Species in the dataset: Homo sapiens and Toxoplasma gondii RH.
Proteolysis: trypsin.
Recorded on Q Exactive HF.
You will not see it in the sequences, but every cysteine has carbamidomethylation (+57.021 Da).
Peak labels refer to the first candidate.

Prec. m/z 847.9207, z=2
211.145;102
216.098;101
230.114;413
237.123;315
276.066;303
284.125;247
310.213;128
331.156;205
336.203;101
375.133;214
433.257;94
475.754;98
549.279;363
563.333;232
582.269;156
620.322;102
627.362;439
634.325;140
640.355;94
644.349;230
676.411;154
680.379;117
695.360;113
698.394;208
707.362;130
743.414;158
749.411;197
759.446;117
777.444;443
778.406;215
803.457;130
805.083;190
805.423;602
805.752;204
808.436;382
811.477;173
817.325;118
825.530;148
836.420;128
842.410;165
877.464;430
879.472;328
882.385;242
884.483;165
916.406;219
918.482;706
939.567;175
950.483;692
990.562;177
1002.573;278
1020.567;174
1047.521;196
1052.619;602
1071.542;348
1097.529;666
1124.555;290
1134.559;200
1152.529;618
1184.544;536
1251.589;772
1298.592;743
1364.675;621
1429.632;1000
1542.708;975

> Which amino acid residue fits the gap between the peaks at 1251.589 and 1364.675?
They sit 113.086 apart, and that matches leucine or isoleucine (L/I) (residue mass 113.084).

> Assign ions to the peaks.
230.114 [y2]; 276.066 [b2]; 331.156 [y3]; 375.133 [b3]; 680.379 [y6]; 817.325 [b8]; 916.406 [b9]; 1152.529 [b11]; 1251.589 [b12]; 1364.675 [b13]

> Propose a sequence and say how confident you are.
#1 DCVAGWGAVVHVLTPN | high

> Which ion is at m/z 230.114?
You are looking at y2 at m/z 230.114, which corresponds to the last 2 residues (PN), charge 1+.